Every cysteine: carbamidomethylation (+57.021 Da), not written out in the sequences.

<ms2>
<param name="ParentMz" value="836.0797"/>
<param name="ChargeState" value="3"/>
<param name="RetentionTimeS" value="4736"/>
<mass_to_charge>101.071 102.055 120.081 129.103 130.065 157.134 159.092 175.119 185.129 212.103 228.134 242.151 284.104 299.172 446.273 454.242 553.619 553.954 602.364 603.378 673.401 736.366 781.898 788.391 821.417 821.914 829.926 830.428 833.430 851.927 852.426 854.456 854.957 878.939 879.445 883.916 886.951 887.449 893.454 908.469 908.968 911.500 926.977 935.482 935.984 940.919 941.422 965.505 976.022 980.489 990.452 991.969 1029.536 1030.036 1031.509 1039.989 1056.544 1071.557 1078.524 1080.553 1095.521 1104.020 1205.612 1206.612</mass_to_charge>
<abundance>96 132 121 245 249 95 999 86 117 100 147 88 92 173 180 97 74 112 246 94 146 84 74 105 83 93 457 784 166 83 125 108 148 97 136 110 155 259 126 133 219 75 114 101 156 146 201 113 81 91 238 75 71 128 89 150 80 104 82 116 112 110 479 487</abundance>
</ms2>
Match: GFIETWNPNNKPFQCAGVALSR
Certainty: 0.90
Could also be: n/a
Modified residues: only the fixed ones
Molecular formula: C112H168N32O32S
Precursor mass error: -2.0 ppm
Backbone bonds with an ion: 8 of 21
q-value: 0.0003
Precursor neutral mass: 2505.217 Da
Termini: one end was not made by the enzyme
Order taken from the database: G1-W6, P8-K11, P12-Q14, G17-V18, A19-S21
Explained peaks: 175.119 [y1], 446.273 [y4], 602.364 [y6], 673.401 [y7], 833.430 [y8], 1205.612 [y11], 829.926 [y15 2+], 886.951 [y16 2+], 821.417 [y15-NH3 2+], 228.134 [internal AGV], 299.172 [internal AGVA], 454.242 [internal PNNK], 101.071 [immonium Q], 102.055 [immonium E], 120.081 [immonium F], 159.092 [immonium W], 821.914 [y15-NH3 2+ isotope], 830.428 [y15 2+ isotope], 887.449 [y16 2+ isotope], 1206.612 [y11 isotope]

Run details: Conditions of this sample: material: tempeh; extract: SDS lysate, S-Trap tryptic peptides. Digestion: trypsin. These are HCD spectra acquired on Orbitrap Exploris 480.